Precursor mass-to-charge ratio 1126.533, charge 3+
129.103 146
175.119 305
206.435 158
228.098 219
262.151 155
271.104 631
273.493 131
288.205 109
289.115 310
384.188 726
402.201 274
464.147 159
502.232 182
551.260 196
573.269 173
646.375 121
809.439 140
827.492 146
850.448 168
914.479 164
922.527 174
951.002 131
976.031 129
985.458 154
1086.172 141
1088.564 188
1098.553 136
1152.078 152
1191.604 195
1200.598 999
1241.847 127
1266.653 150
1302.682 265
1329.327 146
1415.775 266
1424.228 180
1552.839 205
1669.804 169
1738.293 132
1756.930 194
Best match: (carb)-SGTIC(cam)SSELPGAFEAAGFHLNEHLYNMIIR 90%
Elemental formula: C148H225N41O46S2
Explained intensity: 67%
Protein match: Calpain small subunit 1 (CAPNS1, P04632)
Precursor neutral mass: 3376.577 Da
Order not shown by the fragments: S1-T3, C5-L9, G11-A15, N21-H23, N26-I28
Peak identities: 175.119 -> y1, 271.104 -> b3-H2O, 288.205 -> y2, 289.115 -> b3, 384.188 -> b4-H2O, 402.201 -> b4, 464.147 -> int. C(cam)SSE, 502.232 -> int. PGAFE, 573.269 -> int. PGAFEA, 646.375 -> y5, 809.439 -> y6, 850.448 -> y13++, 914.479 -> y15++, 922.527 -> y7, 1152.078 -> y20++, 1191.604 -> y21-H2O++, 1200.598 -> y21++, 1302.682 -> y10, 1415.775 -> y11, 1552.839 -> y12, 1756.930 -> y14

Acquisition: The sample under study is from Homo sapiens. The digestion used trypsin. Fragmentation was carried out by HCD.